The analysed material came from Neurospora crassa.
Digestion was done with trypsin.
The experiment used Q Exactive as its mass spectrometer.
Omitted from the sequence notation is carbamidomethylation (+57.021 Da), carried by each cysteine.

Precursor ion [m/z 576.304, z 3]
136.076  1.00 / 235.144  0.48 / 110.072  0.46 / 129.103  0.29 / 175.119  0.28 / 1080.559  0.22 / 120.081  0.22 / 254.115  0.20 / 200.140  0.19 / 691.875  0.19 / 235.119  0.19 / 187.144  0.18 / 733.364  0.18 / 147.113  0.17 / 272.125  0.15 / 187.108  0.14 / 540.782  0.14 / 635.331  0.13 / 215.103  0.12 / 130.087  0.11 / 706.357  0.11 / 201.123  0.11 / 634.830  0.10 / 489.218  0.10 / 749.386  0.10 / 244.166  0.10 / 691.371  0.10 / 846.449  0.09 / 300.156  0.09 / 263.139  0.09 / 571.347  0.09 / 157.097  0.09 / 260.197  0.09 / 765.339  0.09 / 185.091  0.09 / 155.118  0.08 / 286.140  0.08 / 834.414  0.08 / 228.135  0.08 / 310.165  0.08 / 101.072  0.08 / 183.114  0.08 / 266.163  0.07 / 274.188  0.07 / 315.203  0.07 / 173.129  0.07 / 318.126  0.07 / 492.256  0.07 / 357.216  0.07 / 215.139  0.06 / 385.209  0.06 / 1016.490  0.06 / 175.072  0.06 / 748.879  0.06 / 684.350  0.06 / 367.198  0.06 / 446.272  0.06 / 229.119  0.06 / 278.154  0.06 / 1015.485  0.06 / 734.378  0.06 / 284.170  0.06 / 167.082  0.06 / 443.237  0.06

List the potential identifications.
VYPSSLPHLYQASHK
Estimated probability: 99%

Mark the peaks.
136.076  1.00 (immonium Y) / 235.144  0.48 (a2) / 110.072  0.46 (immonium H) / 129.103  0.29 (y1-H2O) / 175.119  0.28 (n/a) / 1080.559  0.22 (y9) / 120.081  0.22 (n/a) / 254.115  0.20 (internal PSS-H2O) / 200.140  0.19 (n/a) / 691.875  0.19 (n/a) / 235.119  0.19 (n/a) / 187.144  0.18 (n/a) / 733.364  0.18 (y6) / 147.113  0.17 (y1) / 272.125  0.15 (internal PSS) / 187.108  0.14 (n/a) / 540.782  0.14 (y9++) / 635.331  0.13 (n/a) / 215.103  0.12 (n/a) / 130.087  0.11 (y1-NH3) / 706.357  0.11 (n/a) / 201.123  0.11 (n/a) / 634.830  0.10 (n/a) / 489.218  0.10 (n/a) / 749.386  0.10 (n/a) / 244.166  0.10 (n/a) / 691.371  0.10 (n/a) / 846.449  0.09 (y7) / 300.156  0.09 (n/a) / 263.139  0.09 (b2) / 571.347  0.09 (n/a) / 157.097  0.09 (n/a) / 260.197  0.09 (n/a) / 765.339  0.09 (n/a) / 185.091  0.09 (n/a) / 155.118  0.08 (n/a) / 286.140  0.08 (n/a) / 834.414  0.08 (n/a) / 228.135  0.08 (n/a) / 310.165  0.08 (n/a) / 101.072  0.08 (immonium Q) / 183.114  0.08 (n/a) / 266.163  0.07 (y2-H2O) / 274.188  0.07 (n/a) / 315.203  0.07 (n/a) / 173.129  0.07 (n/a) / 318.126  0.07 (n/a) / 492.256  0.07 (y8++) / 357.216  0.07 (n/a) / 215.139  0.06 (n/a) / 385.209  0.06 (internal PSSL) / 1016.490  0.06 (n/a) / 175.072  0.06 (n/a) / 748.879  0.06 (n/a) / 684.350  0.06 (y12++) / 367.198  0.06 (n/a) / 446.272  0.06 (n/a) / 229.119  0.06 (n/a) / 278.154  0.06 (n/a) / 1015.485  0.06 (n/a) / 734.378  0.06 (n/a) / 284.170  0.06 (y2) / 167.082  0.06 (n/a) / 443.237  0.06 (n/a)

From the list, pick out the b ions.
b2.

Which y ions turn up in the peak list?
y1, y2, y6, y7, y8, y9 and y12.

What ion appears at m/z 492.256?
The signal at m/z 492.256 is annotated y8++: the last 8 residues (HLYQASHK), charge 2+.